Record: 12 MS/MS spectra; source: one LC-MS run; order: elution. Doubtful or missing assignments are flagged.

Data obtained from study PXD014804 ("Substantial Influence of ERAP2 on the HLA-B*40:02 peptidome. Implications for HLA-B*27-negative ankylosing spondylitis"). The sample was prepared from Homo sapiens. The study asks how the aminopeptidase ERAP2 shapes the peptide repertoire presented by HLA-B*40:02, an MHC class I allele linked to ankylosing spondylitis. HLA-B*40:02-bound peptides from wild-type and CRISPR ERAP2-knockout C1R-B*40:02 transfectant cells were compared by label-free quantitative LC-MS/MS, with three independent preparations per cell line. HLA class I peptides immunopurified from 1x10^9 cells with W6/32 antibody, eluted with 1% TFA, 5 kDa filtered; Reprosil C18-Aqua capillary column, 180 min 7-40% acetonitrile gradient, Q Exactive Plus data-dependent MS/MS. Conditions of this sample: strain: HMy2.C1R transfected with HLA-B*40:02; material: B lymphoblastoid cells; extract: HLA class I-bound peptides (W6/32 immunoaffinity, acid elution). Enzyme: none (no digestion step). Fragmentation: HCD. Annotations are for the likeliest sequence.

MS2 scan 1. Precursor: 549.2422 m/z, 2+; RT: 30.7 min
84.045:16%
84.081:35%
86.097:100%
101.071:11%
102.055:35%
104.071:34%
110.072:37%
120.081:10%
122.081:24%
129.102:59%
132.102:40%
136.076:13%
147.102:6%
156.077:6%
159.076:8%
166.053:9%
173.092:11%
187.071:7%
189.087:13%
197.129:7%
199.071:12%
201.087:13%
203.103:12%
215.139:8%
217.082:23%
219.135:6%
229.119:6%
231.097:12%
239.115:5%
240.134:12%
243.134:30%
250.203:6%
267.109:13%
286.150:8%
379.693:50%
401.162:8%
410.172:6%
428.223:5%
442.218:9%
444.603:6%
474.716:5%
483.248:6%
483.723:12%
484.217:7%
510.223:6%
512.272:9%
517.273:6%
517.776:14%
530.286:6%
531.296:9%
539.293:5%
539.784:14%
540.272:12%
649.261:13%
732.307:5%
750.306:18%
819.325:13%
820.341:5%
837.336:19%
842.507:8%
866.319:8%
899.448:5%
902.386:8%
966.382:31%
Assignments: 84.045 [Imm-E-H2O] | 86.097 [Imm-L/I] | 102.055 [Imm-E] | 132.102 [y1] | 243.134 [y2-H2O] | 286.150 [b2] | 410.172 [b7-H2O++] | 649.261 [b5] | 750.306 [b6] | 819.325 [b7-H2O] | 837.336 [b7] | 902.386 [b8-CH4SO] | 966.382 [b8]
Top candidate: REM(ox)SETSEL (confidence 0.99)
Elemental formula: C42H72N12O20S | Monoisotopic mass: 1096.4707 Da | Bond coverage: 5 of 8 | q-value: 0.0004 | Observed mass: 1096.470 Da | Residues the ladder does not order: R1-E2, M3-E5

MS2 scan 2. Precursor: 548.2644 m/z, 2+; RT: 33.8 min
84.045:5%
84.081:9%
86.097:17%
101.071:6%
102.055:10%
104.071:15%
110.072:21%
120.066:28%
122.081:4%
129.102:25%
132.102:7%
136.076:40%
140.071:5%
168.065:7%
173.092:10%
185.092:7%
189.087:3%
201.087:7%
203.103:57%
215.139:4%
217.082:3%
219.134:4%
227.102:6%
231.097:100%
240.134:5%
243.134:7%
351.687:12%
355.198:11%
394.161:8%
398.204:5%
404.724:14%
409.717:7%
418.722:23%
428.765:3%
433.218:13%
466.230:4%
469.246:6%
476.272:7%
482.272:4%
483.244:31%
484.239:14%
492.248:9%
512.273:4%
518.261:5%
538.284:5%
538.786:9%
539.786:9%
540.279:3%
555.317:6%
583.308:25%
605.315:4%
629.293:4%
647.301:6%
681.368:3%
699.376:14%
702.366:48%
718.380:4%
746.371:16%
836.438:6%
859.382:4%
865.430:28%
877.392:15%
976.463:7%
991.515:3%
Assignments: 84.045 [Imm-E-H2O] | 84.081 [Imm-K-NH3] | 102.055 [y1-H2O] | 120.066 [y1] | 136.076 [Imm-Y] | 203.103 [a2] | 219.134 [y2] | 227.102 [int(PE)] | 231.097 [b2] | 351.687 [y6++] | 355.198 [int(PEK)] | 394.161 [b3] | 433.218 [y7++] | 476.272 [y4] | 484.239 [int(PEKE)] | 518.261 [int(YPEK)] | 583.308 [int(PEKEV)] | 605.315 [y5] | 702.366 [y6] | 859.382 [b7-H2O] | 865.430 [y7] | 877.392 [b7] | 976.463 [b8]
Top candidate: TEYPEKEVT (confidence 0.99)
Elemental formula: C48H74N10O19 | Monoisotopic mass: 1094.5132 Da | Bond coverage: 6 of 8 | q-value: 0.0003 | Observed mass: 1094.514 Da | Residues the ladder does not order: T1-E2, K6-E7

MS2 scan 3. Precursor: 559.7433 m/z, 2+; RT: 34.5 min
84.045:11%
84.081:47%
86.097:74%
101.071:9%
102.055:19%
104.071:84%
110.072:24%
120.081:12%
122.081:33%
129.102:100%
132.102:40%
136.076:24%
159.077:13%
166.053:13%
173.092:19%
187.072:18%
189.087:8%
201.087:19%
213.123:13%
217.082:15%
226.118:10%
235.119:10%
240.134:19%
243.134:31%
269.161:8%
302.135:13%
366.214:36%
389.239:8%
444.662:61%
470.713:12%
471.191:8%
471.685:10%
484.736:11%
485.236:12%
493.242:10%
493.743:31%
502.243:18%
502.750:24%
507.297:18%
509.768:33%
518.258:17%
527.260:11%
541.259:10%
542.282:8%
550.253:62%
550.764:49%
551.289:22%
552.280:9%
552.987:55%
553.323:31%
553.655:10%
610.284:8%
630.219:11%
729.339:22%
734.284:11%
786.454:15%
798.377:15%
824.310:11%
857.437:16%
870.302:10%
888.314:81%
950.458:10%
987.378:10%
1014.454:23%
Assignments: 84.045 [Imm-E-H2O] | 86.097 [Imm-L/I] | 102.055 [Imm-E] | 110.072 [Imm-H] | 132.102 [y1] | 444.662 [b8++] | 630.219 [b5] | 870.302 [b8-H2O] | 888.314 [b8] | 987.378 [b9]
Top candidate: HEM(ox)DTSNGVL (confidence 0.90)
Elemental formula: C44H71N13O19S | Monoisotopic mass: 1117.4710 Da | Bond coverage: 3 of 9 | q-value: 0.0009 | Observed mass: 1117.472 Da | Residues the ladder does not order: H1-T5, S6-G8

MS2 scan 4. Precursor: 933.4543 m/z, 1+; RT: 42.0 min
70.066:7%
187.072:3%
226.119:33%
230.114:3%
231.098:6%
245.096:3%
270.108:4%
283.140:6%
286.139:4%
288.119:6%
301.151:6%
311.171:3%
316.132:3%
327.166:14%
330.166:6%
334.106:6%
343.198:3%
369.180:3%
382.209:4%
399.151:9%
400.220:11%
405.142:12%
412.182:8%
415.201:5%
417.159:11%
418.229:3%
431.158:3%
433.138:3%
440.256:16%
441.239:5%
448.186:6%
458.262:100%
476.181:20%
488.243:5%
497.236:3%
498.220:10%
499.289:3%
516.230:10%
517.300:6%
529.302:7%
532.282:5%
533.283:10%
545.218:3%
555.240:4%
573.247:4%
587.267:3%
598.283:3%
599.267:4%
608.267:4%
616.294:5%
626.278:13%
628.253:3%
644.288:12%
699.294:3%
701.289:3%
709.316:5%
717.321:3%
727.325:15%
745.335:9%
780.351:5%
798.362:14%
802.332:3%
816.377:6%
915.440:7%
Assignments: 187.072 [b2] | 230.114 [int(GAT)] | 286.139 [int(EVG)] | 288.119 [b3] | 301.151 [int(GATA)] | 330.166 [int(TEV)] | 343.198 [y4-H2O] | 400.220 [y5-H2O] | 417.159 [b4] | 418.229 [y5] | 498.220 [b5-H2O] | 499.289 [y6-H2O] | 516.230 [b5] | 517.300 [y6] | 555.240 [b6-H2O] | 573.247 [b6] | 616.294 [a7] | 626.278 [b7-H2O] | 644.288 [b7] | 727.325 [b8-H2O] | 745.335 [b8] | 798.362 [b9-H2O] | 816.377 [b9] | 915.440 [p-H2O]
Top candidate: GETEVGATAV (confidence 0.99)
Elemental formula: C38H64N10O17 | Monoisotopic mass: 932.4451 Da | Bond coverage: 8 of 9 | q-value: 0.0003 | Observed mass: 932.447 Da | Residues the ladder does not order: G1-E2

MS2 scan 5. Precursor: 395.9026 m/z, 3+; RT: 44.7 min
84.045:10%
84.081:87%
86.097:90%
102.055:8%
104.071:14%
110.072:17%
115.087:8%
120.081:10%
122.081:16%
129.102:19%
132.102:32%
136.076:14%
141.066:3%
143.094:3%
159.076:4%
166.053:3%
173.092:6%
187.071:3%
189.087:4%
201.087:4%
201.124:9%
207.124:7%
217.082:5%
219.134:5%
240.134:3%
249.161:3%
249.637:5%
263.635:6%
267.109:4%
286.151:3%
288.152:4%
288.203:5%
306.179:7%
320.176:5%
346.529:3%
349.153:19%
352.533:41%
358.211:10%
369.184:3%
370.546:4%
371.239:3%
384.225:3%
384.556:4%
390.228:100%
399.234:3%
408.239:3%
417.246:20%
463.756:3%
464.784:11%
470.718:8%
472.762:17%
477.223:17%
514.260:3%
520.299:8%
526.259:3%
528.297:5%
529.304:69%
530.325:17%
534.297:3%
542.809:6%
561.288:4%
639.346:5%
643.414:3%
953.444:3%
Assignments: 84.045 [Imm-E-H2O] | 84.081 [Imm-K-NH3] | 86.097 [Imm-L/I] | 102.055 [Imm-E] | 132.102 [y1] | 240.134 [b2-H2O] | 263.635 [b4-NH3++] | 286.151 [int(ER)] | 288.203 [y2] | 320.176 [b5-NH3++] | 390.228 [p-NH3+++] | 399.234 [y3-H2O] | 417.246 [y3] | 464.784 [y7++] | 520.299 [y8-H2O++] | 526.259 [b4-NH3] | 529.304 [y8++] | 530.325 [y4] | 639.346 [b5-NH3] | 643.414 [y5]
Top candidate: KERELIERL (confidence 0.99)
Elemental formula: C51H92N16O16 | Monoisotopic mass: 1184.6877 Da | Bond coverage: 7 of 8 | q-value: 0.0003 | Observed mass: 1184.686 Da | Residues the ladder does not order: R3-E4

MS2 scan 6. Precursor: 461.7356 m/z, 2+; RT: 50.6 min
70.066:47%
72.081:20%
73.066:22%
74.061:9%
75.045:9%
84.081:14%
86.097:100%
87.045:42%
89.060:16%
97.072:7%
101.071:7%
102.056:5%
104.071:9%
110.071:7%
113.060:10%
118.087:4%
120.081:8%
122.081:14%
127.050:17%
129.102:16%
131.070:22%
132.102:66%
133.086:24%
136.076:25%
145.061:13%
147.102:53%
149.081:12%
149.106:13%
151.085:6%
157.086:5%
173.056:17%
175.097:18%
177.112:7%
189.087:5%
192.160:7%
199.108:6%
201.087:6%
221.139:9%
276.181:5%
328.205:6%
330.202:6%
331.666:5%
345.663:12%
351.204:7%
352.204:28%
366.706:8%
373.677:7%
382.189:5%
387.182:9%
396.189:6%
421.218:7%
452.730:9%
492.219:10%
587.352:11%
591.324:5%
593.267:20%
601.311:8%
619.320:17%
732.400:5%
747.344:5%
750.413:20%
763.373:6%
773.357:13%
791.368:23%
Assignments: 70.066 [Imm-P] | 74.061 [Imm-T] | 86.097 [Imm-L/I] | 132.102 [y1] | 136.076 [Imm-Y] | 145.061 [a2] | 173.056 [b2] | 199.108 [int(TP)] | 330.202 [y3] | 345.663 [b6++] | 366.706 [y6-H2O++] | 387.182 [b7-H2O++] | 396.189 [b7++] | 421.218 [int(YRT)] | 452.730 [p-H2O++] | 492.219 [b4] | 587.352 [y5] | 593.267 [b5] | 732.400 [y6-H2O] | 750.413 [y6] | 763.373 [a7] | 773.357 [b7-H2O] | 791.368 [b7]
Top candidate: GDYRTPTL (confidence 0.99)
Elemental formula: C40H63N11O14 | Monoisotopic mass: 921.4556 Da | Bond coverage: 6 of 7 | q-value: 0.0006 | Observed mass: 921.457 Da | Residues the ladder does not order: G1-D2

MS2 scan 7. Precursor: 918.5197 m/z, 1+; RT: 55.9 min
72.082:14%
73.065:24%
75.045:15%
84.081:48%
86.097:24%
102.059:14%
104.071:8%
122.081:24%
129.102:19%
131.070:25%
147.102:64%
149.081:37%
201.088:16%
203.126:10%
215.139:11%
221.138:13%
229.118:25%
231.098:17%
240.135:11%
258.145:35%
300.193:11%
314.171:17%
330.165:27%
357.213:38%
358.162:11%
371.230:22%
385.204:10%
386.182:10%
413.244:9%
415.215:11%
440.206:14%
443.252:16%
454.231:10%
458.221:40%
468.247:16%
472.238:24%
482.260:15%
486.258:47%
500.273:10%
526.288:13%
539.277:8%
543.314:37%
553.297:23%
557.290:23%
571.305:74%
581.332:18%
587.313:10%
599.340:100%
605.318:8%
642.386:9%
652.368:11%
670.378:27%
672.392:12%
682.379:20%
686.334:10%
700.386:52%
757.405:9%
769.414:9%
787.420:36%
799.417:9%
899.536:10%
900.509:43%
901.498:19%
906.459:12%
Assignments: 72.082 [Imm-V] | 84.081 [Imm-K-NH3] | 86.097 [Imm-L/I] | 258.145 [b2] | 357.213 [b3] | 358.162 [int(EVE)] | 443.252 [int(VEIT)] | 468.247 [b4-H2O] | 486.258 [b4] | 581.332 [b5-H2O] | 599.340 [b5] | 672.392 [a6] | 682.379 [b6-H2O] | 700.386 [b6] | 769.414 [b7-H2O] | 787.420 [b7] | 900.509 [p-H2O]
Top candidate: KEVEITSL (confidence 0.80) or EKIDLTSL (confidence 0.10)
Observed mass: 917.512 Da

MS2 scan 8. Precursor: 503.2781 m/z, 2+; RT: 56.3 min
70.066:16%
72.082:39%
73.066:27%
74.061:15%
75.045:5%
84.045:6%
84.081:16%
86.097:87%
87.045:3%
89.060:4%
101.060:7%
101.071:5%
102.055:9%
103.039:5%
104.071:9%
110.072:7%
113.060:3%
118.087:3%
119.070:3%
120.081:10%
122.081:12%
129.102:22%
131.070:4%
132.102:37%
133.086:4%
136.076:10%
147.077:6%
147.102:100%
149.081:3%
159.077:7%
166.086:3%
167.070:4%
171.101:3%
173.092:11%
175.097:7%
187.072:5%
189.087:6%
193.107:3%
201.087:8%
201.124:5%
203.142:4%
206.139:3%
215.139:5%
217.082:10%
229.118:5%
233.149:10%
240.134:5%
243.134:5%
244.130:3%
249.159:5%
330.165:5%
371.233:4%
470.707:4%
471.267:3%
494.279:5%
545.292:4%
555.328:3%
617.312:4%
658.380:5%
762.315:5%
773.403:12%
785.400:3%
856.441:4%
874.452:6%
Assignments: 74.061 [Imm-T] | 84.045 [Imm-E-H2O] | 84.081 [Imm-K-NH3] | 86.097 [Imm-L/I] | 102.055 [Imm-E] | 132.102 [y1] | 215.139 [y2-H2O] | 233.149 [y2] | 240.134 [b2-H2O] | 330.165 [y3-H2O] | 371.233 [b3] | 494.279 [p-H2O++] | 545.292 [b5] | 617.312 [y6-H2O] | 658.380 [b6] | 773.403 [b7] | 856.441 [b8-H2O] | 874.452 [b8]
Top candidate: KELSSIDTL (confidence 0.99)
Elemental formula: C43H76N10O17 | Monoisotopic mass: 1004.5390 Da | Bond coverage: 5 of 8 | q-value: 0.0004 | Observed mass: 1004.542 Da | Residues the ladder does not order: K1-L3

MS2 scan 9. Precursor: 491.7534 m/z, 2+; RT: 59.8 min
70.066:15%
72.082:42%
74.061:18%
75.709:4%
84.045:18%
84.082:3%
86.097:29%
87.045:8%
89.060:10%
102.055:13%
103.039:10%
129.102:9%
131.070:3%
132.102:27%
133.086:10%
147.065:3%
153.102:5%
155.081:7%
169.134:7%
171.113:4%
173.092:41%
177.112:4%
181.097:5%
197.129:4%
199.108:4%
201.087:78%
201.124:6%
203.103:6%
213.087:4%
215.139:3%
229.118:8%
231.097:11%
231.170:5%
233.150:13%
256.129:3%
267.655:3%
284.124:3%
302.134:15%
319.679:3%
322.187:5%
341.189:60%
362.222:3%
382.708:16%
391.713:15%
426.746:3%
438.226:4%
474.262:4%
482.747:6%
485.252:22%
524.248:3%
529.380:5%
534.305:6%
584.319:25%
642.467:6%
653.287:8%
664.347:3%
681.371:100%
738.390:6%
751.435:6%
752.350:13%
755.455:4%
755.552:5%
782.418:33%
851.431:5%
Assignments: 70.066 [Imm-P] | 72.082 [Imm-V] | 74.061 [Imm-T] | 84.045 [Imm-E-H2O] | 102.055 [Imm-E] | 169.134 [int(PV-CO)] | 171.113 [int(TP-CO)] | 173.092 [a2] | 181.097 [int(TP-H2O)] | 197.129 [int(PV)] | 199.108 [int(TP)] | 201.087 [b2] | 203.103 [int(ET-CO)] | 213.087 [int(ET-H2O)] | 231.097 [int(ET)] | 284.124 [b3-H2O] | 302.134 [b3] | 322.187 [y2] | 341.189 [y5++] | 382.708 [y6-H2O++] | 391.713 [y6++] | 482.747 [p-H2O++] | 485.252 [y3] | 584.319 [y4] | 664.347 [y5-NH3] | 681.371 [y5] | 782.418 [y6]
Top candidate: AETPVYRF (confidence 0.99)
Elemental formula: C46H67N11O13 | Monoisotopic mass: 981.4920 Da | Bond coverage: 5 of 7 | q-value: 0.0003 | Observed mass: 981.492 Da | Residues the ladder does not order: A1-E2, R7-F8

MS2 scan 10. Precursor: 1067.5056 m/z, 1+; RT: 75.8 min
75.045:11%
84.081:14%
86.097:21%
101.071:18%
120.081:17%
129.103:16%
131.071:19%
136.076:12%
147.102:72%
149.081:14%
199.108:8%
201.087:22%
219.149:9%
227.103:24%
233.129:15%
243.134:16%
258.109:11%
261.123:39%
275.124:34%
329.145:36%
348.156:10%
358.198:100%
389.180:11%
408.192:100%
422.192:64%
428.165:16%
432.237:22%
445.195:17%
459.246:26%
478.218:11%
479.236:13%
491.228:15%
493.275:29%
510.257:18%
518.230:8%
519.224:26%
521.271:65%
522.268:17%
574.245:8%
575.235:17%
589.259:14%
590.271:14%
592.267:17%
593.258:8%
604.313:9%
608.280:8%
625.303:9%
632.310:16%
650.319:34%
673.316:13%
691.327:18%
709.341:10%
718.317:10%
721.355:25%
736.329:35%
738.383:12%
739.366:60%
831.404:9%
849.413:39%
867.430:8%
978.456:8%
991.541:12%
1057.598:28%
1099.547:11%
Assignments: 86.097 [Imm-L/I] | 101.071 [Imm-Q] | 120.081 [Imm-F] | 136.076 [Imm-Y] | 201.087 [b2] | 329.145 [b3] | 389.180 [int(QPY)] | 408.192 [b4-H2O] | 589.259 [b5] | 650.319 [int(PYFIE)] | 718.317 [b6-H2O] | 721.355 [y6-H2O] | 736.329 [b6] | 739.366 [y6] | 831.404 [b7-H2O] | 849.413 [b7] | 867.430 [y7] | 978.456 [b8]
Top candidate: AEQPYFIEA (confidence 0.99)
Elemental formula: C50H70N10O16 | Monoisotopic mass: 1066.4971 Da | Bond coverage: 6 of 8 | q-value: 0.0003 | Observed mass: 1066.498 Da | Residues the ladder does not order: A1-E2, P4-Y5

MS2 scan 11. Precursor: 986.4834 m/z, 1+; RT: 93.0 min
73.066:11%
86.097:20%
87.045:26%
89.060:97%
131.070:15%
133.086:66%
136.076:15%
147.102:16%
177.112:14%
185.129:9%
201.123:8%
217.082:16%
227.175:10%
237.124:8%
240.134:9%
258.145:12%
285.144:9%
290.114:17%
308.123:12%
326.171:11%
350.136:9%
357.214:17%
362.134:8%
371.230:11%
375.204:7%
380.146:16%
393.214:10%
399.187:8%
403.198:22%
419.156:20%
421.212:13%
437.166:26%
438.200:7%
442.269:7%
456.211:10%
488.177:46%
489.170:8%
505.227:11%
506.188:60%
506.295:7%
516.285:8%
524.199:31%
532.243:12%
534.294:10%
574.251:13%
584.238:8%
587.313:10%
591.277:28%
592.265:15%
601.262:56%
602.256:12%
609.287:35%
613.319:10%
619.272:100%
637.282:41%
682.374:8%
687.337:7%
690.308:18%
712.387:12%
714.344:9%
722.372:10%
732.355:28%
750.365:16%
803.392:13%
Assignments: 86.097 [Imm-L/I] | 136.076 [Imm-Y] | 217.082 [b2] | 237.124 [y2] | 240.134 [int(GSI-H2O)] | 258.145 [int(GSI)] | 290.114 [int(YGS-H2O)] | 308.123 [int(YGS)] | 350.136 [int(EYG)] | 371.230 [int(GSII)] | 380.146 [b3] | 419.156 [b4-H2O] | 437.166 [b4] | 506.188 [b5-H2O] | 524.199 [b5] | 609.287 [a6] | 619.272 [b6-H2O] | 637.282 [b6] | 722.372 [a7] | 732.355 [b7-H2O] | 750.365 [b7] | 803.392 [b8-H2O]
Top candidate: SEYGSIIAF (confidence 0.99)
Elemental formula: C46H67N9O15 | Monoisotopic mass: 985.4757 Da | Bond coverage: 6 of 8 | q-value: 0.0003 | Observed mass: 985.476 Da | Residues the ladder does not order: S1-E2, A8-F9

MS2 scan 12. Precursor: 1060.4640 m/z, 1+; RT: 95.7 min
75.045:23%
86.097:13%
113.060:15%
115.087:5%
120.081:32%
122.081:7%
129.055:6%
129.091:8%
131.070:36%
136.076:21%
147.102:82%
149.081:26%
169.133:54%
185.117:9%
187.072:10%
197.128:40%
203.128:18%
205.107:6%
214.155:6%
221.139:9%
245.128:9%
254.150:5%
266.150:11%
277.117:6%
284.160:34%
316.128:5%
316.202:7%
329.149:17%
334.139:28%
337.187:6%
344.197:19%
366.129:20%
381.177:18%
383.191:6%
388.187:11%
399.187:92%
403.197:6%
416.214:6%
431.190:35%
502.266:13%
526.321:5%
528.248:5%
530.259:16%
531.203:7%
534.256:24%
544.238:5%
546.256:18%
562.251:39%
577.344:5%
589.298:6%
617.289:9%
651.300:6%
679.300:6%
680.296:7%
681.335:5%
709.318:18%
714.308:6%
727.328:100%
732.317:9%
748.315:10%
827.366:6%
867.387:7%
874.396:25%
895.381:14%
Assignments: 120.081 [Imm-F] | 136.076 [Imm-Y] | 187.072 [b2] | 266.150 [int(PVS-H2O)] | 284.160 [int(PVS)] | 329.149 [y2] | 334.139 [b3] | 344.197 [int(FPV)] | 366.129 [int(SDY)] | 399.187 [int(PVSD)] | 403.197 [a4] | 431.190 [b4] | 502.266 [a5] | 530.259 [b5] | 531.203 [y4] | 562.251 [int(PVSDY)] | 589.298 [a6] | 617.289 [b6] | 709.318 [y6-H2O] | 714.308 [b7-H2O] | 727.328 [y6] | 732.317 [b7] | 867.387 [a8] | 874.396 [y7] | 895.381 [b8]
Top candidate: GEFPVSDYF (confidence 0.99)
Elemental formula: C51H65N9O16 | Monoisotopic mass: 1059.4549 Da | Bond coverage: 7 of 8 | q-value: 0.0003 | Observed mass: 1059.457 Da | Residues the ladder does not order: G1-E2